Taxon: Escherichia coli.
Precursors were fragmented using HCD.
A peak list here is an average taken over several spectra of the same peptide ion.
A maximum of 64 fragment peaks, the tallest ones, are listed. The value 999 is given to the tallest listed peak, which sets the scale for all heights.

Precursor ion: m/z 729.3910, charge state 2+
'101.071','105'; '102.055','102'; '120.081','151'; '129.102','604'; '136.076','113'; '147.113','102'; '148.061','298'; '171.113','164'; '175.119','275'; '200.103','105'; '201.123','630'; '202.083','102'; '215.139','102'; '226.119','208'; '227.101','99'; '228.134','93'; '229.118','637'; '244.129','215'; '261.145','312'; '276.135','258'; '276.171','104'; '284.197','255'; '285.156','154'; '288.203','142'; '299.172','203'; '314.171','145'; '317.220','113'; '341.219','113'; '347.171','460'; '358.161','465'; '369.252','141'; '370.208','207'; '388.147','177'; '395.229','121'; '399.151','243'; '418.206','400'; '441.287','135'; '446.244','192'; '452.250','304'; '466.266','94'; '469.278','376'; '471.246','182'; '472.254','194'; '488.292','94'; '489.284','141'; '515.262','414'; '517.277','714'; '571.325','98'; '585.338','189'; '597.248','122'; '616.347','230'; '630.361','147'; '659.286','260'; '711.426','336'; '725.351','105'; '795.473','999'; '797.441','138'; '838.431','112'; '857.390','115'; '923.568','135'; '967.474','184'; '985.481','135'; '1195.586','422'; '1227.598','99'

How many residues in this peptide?
The peptide is 13 residues long.

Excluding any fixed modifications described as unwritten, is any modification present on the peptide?
The answer is no.

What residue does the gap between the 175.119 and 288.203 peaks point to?
Measured gap 113.084 versus residue mass 113.084: a match to leucine or isoleucine (L/I).

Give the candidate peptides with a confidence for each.
NSADFKPLPAEIR
Confidence in the match: almost certain, 99%
Could also be: n/a

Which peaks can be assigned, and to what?
102.055 (imm E); 120.081 (imm F); 175.119 (y1); 202.083 (b2); 288.203 (y2); 388.147 (b4); 585.338 (y5); 795.473 (y7); 923.568 (y8)

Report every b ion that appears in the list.
b2 and b4.